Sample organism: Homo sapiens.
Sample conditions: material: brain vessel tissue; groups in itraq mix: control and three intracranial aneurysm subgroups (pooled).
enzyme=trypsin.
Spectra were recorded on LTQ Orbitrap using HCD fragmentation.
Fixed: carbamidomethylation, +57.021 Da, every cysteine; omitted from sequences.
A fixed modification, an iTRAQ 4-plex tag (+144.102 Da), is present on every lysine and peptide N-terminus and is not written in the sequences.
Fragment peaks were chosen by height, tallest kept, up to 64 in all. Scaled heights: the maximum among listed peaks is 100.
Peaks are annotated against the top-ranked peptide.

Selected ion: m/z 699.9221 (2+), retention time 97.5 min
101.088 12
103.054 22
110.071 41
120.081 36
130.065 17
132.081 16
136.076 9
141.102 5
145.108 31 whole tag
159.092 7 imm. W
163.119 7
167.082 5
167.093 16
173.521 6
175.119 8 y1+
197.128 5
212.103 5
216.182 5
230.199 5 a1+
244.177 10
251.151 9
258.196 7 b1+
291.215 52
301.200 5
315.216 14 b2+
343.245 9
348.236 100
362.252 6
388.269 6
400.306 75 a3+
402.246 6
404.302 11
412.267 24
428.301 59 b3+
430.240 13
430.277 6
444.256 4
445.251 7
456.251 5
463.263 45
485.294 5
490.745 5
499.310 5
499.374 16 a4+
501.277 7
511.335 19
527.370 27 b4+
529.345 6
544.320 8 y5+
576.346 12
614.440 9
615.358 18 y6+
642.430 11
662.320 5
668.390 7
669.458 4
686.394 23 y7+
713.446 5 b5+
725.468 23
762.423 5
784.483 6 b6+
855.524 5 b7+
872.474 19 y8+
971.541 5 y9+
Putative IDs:
- LGLVWAALQGAR: 99%
Molecular formula: C62[13C]3H107N18[15N]O15; Share of listed intensity explained: 34%; Backbone bonds with an ion: 8 of 11; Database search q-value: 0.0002; Protein: Laminin subunit alpha-5 (LAMA5, O15230); Location: 2583-2594; Residues the ladder does not order: L8-A11